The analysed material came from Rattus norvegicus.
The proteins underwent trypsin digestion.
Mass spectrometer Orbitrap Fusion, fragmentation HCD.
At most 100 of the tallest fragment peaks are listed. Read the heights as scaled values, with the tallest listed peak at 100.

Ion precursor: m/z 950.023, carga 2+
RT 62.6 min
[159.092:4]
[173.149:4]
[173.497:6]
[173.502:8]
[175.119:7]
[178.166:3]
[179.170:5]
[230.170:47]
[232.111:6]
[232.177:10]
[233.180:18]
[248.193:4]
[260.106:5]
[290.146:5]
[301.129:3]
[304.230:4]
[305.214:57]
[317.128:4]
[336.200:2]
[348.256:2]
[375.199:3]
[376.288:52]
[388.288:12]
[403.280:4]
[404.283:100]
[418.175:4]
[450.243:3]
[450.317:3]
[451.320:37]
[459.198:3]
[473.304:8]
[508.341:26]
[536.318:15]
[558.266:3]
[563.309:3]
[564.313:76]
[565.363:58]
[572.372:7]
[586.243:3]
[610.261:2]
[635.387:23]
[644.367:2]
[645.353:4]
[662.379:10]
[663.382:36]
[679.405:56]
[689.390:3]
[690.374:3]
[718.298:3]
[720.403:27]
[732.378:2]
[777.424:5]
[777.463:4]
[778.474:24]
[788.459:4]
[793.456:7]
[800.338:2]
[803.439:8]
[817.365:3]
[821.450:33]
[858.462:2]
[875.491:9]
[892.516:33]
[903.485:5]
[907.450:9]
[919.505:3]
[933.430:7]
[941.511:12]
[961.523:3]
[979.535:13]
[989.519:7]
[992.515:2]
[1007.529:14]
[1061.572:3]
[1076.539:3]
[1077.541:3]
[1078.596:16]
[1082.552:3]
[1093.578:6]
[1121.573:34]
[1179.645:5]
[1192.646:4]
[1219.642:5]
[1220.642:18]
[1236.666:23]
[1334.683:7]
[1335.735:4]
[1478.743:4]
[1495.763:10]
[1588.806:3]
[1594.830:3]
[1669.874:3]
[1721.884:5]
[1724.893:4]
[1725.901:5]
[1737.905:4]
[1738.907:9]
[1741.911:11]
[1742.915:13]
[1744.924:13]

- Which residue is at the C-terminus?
  K = lysine.

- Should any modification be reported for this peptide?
  Yes. The peptide carries the following: a TMTpro tag on the N-terminus, carbamidomethylation on C2 and a TMTpro tag on K12.

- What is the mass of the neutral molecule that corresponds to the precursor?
  Multiplying (m/z − 1.00728) by 2 gives a neutral mass of 1898.031 Da.

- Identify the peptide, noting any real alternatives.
  [+304.2071]-VC[+57.0215]VGTWNVNGGK[+304.2071]
Probability: 0.99

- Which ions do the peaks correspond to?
  451.320 -> y1 +K[+304.2071], 508.341 -> y2 +G, 565.363 -> y3 +G, 679.405 -> y4 +N, 778.474 -> y5 +V, 892.516 -> y6 +N, 1078.596 -> y7 +W, 1179.645 -> y8 +T, 1236.666 -> y9 +G, 1335.735 -> y10 +V, 1495.763 -> y11 +C[+57.0215], 404.283 -> b1 +[+304.2071]-V, 564.313 -> b2 +C[+57.0215], 663.382 -> b3 +V, 720.403 -> b4 +G, 821.450 -> b5 +T, 1007.529 -> b6 +W, 1121.573 -> b7 +N, 1220.642 -> b8 +V, 1334.683 -> b9 +N, 662.379 -> y4-17, 875.491 -> y6-17, 1061.572 -> y7-17, 1219.642 -> y9-17, 1478.743 -> y11-17, 803.439 -> b5-18, 989.519 -> b6-18, 376.288 -> a1, 536.318 -> a2, 635.387 -> a3, 793.456 -> a5, 979.535 -> a6, 1093.578 -> a7, 1192.646 -> a8, 941.511 -> precursor-17^2, 232.111 -> internal C[+57.0215]V-28, 260.106 -> internal C[+57.0215]V, 301.129 -> internal WN, 317.128 -> internal C[+57.0215]VG, 418.175 -> internal C[+57.0215]VGT, 459.198 -> internal GTWN, 159.092 -> imm. W, 305.214 -> cleaved tag

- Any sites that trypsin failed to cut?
  It has none.

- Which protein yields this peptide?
  Synaptojanin-1 (Synj1, Q62910), residues 535 to 546.

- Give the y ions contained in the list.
  y1, y2, y3, y4, y5, y6, y7, y8, y9, y10 and y11.

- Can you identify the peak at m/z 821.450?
  What appears at m/z 821.450 is b5, namely the first 5 residues (VCVGT), charge 1+.